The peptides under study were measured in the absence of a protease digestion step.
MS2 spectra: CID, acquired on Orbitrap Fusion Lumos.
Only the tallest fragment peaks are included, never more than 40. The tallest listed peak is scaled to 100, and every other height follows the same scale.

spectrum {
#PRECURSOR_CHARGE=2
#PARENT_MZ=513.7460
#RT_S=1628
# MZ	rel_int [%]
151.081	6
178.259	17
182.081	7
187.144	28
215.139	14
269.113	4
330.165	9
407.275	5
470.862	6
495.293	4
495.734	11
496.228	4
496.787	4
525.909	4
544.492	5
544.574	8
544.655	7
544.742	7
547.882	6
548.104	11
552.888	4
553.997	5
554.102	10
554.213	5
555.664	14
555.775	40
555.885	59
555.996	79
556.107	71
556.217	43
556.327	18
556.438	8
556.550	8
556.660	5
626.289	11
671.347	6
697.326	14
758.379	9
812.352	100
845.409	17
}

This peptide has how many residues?
It contains 9 residues.

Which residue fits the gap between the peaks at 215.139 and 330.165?
Gap: 115.026 | Match: aspartate (D) | Residue mass: 115.027

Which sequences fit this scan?
TLDANRSSY (confidence 99%)

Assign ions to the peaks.
182.081: y1 | 187.144: a2 | 215.139: b2 | 269.113: y2 | 330.165: b3 | 626.289: y5 | 671.347: b6 | 697.326: y6 | 758.379: b7 | 812.352: y7 | 845.409: b8

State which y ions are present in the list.
y1, y2, y5, y6 and y7.